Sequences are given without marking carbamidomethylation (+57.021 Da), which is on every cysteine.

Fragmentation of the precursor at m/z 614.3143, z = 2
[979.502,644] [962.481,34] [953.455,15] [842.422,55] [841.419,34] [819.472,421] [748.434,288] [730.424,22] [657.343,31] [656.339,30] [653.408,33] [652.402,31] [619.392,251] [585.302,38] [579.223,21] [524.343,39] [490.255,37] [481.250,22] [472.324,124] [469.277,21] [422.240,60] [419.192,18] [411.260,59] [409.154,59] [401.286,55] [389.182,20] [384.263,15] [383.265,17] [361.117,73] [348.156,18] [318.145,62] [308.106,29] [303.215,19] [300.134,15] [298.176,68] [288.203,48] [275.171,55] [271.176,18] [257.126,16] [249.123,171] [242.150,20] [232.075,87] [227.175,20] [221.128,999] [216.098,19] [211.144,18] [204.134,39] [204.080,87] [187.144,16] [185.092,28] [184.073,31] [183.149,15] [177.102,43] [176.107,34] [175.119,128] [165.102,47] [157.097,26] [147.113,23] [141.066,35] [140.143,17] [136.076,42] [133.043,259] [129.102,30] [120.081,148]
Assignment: TFCAEFALLR
Certainty: almost certain
Elemental formula: C56H86N14O15S
Calculated mass: 1226.6118 Da
Bond coverage: 8 of 9
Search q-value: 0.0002
From protein: RNA helicase (A0A0F7SVN7)
Position in protein: 1398-1407
Fragment matches:
221.128	a2
979.502	y8
819.472	y7
748.434	y6
133.043	imm. C(cam)
619.392	y5
249.123	b2
120.081	imm. F
175.119	y1
472.324	y4
232.075	int CA
204.080	int CA-CO
361.117	int CAE
409.154	b3
401.286	y3
288.203	y2
490.255	y8^2+
962.481	y8-NH3
308.106	int FC
730.424	y6-H2O
481.250	y8-H2O^2+
227.175	int LL
348.156	int AEF
271.176	y2-NH3
419.192	int AEFA
384.263	y3-NH3
Further peaks fit a co-eluting peptide: SPIILQMSQGGAAYFAGK, 3+, precursor 613.65. Ions: y1 147.113, b2 185.092, y2 204.134, y3 275.171, b3 298.176, b4 411.260, y4 422.240, b5 524.343, y5 585.302, b6 652.402, y6 656.339, y9 841.419

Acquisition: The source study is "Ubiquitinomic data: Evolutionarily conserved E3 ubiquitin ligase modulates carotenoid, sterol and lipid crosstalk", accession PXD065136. Sample from Phaffia rhodozyma. Experimental condition: strain: CBS 6938; material: cells; time: 12 h culture; extract: K-ε-GG ubiquitin remnant peptide enrichment. The proteins had been digested by trypsin. Note that the data were acquired on Q Exactive HF-X with HCD fragmentation.